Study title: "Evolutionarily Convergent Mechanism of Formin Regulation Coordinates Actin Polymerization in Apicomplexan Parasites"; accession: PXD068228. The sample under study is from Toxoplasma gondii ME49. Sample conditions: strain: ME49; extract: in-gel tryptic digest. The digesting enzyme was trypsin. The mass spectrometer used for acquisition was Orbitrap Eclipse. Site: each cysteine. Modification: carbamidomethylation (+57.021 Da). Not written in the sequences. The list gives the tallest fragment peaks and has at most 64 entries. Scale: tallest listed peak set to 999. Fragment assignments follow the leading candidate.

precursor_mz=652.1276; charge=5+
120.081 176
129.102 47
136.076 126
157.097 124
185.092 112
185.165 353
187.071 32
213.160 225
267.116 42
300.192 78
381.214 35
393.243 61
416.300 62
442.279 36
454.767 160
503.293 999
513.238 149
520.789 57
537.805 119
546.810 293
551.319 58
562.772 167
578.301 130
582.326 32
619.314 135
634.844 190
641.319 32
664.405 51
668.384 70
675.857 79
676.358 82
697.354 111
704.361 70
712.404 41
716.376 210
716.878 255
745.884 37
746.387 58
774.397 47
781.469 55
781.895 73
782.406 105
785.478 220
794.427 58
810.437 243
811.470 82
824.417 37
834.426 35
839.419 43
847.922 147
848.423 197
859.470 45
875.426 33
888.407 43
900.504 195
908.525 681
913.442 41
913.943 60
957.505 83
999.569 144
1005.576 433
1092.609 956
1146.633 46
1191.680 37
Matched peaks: 416.300 = y3, 668.384 = y5, 781.469 = y6, 520.789 = y8^2, 578.301 = y9^2, 634.844 = y10^2, 716.376 = y11^2, 781.895 = y12^2, 888.407 = b8, 513.238 = b9^2, 562.772 = b10^2, 619.314 = b11^2, 675.857 = b12^2, 704.361 = b13^2, 847.922 = b16^2, 913.442 = b17^2, 129.102 = y1-H2O, 745.884 = b14-H2O^2, 774.397 = b15-H2O^2, 136.076 = Imm-Y, 676.358 = b12^2 M+1, 716.878 = y11^2 M+1, 746.387 = b14-H2O^2 M+1, 848.423 = b16^2 M+1, 913.943 = b17^2 M+1
Candidates: {"TRVEESGEHVILGTGEMYLDCVLHDLRK": "99%"}
PTMs: only the fixed ones | Monoisotopic mass: 3255.6016 Da | Mass error: -0.0 ppm | Intensity explained: 28% | Backbone bonds with an ion: 14 of 27 | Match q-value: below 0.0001 | Organism: Toxoplasma gondii | Order not fixed by the main ion series: T1-E8, T14-E16, C21-V22, H24-D25, L26-K28
Probable co-eluting peptide: LVSPPFIAVFSK/2 at m/z 652.88, with 213.160 = b2, 300.192 = b3, 381.214 = y3, 551.319 = y5, 664.405 = y6, 811.470 = y7, 908.525 = y8, 1005.576 = y9, 1092.609 = y10, 1191.680 = y11